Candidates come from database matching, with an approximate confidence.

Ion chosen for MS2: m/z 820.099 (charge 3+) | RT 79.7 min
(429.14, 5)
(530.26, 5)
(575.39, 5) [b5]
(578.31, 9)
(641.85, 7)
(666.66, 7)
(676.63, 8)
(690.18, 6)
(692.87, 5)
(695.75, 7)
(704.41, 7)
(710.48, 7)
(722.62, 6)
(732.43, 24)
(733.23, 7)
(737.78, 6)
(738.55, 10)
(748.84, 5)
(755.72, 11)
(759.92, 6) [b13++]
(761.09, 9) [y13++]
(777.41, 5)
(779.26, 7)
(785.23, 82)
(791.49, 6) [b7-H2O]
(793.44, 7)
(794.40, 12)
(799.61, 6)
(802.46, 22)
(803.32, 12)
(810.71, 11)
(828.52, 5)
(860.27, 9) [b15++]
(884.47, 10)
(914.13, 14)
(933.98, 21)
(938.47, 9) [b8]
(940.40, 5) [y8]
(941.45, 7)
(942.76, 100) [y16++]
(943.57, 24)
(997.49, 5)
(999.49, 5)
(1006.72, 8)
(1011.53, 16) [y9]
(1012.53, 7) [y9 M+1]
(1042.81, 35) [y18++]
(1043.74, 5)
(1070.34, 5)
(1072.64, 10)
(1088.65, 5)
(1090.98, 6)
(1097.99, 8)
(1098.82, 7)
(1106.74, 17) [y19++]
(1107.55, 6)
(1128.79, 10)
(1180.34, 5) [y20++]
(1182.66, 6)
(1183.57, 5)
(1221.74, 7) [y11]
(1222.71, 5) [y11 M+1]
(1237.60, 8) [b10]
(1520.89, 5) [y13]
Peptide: VFQSLPHENK[Carbamidomethyl]PLALSSYQTNK, 0.50; else VFQSLPH[Carbamidomethyl]ENKPLALSSYQTNK, 0.15; else VFQSLPHE[Carbamidomethyl]NKPLALSSYQTNK, 0.05
The doubt is over which residue is modified.
Observed mass: 2457.275 Da

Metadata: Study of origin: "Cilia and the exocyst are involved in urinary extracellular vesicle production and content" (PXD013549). Organism: Canis lupus familiaris. EVs from conditioned medium isolated by differential ultracentrifugation (143,000 x g); reduced, alkylated, trypsin-digested with deoxycholate, Strata-X cleanup; nano-LC C18 5–50% acetonitrile gradient on Orbitrap Elite. Experimental condition: strain: MDCK; material: extracellular vesicles from conditioned medium; medium: MEM with 5% exosome-depleted FBS; extract: ultracentrifugation pellet, tryptic digest. The protein sample was treated with trypsin for digestion. Acquired on LTQ Orbitrap Elite. Expect fragment mass errors of up to 0.5 m/z.